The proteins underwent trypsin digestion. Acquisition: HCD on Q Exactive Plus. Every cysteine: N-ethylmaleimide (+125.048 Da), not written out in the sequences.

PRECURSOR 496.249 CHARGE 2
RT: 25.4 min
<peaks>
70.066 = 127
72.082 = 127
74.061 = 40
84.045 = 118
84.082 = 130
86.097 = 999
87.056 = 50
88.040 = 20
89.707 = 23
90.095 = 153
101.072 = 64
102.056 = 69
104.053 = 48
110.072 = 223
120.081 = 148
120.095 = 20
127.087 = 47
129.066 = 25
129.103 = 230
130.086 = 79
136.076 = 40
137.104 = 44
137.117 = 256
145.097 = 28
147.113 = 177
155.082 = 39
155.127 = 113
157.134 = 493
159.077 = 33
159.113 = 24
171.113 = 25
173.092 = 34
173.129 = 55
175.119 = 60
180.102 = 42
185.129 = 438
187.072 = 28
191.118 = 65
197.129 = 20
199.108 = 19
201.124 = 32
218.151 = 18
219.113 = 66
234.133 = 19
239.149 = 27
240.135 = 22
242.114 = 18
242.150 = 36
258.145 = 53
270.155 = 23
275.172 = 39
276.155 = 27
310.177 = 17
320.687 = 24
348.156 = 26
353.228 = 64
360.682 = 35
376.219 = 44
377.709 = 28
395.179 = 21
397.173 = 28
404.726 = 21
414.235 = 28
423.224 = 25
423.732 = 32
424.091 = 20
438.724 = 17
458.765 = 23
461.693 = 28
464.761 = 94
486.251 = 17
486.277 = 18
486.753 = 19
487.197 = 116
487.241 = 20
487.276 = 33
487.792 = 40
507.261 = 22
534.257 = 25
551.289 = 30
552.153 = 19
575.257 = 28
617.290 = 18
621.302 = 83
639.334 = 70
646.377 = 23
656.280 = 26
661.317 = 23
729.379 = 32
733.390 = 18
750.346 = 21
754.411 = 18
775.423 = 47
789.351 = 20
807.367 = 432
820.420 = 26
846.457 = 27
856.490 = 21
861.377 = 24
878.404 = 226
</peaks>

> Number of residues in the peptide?
10 residues in total.

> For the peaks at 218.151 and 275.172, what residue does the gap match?
The residue matching the gap of 57.021 is glycine (G), residue mass 57.021.

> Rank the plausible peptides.
LAGENMTGAK - very high, 99%

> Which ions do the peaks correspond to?
74.061 -> T immonium, 84.045 -> E-H2O immonium, 84.082 -> K-NH3 immonium, 86.097 -> L/I immonium, 87.056 -> N immonium, 101.072 -> int AG-CO, 102.056 -> E immonium, 104.053 -> M immonium, 129.066 -> int AG, 129.103 -> y(1)-H2O, 130.086 -> y(1)-NH3, 147.113 -> y(1), 157.134 -> a(2), 159.077 -> int TG, 185.129 -> b(2), 187.072 -> int GE, 201.124 -> y(2)-NH3, 218.151 -> y(2), 242.150 -> b(3), 258.145 -> y(3)-NH3, 275.172 -> y(3), 376.219 -> y(4), 395.179 -> y(8)-H2O^2, 487.241 -> prec-H2O^2, 507.261 -> y(5), 621.302 -> y(6), 750.346 -> y(7), 789.351 -> y(8)-H2O, 807.367 -> y(8), 861.377 -> y(9)-NH3, 878.404 -> y(9)

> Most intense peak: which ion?
The peak at m/z 86.097 is the ion L/I immonium, which here means the immonium ion of leucine or isoleucine.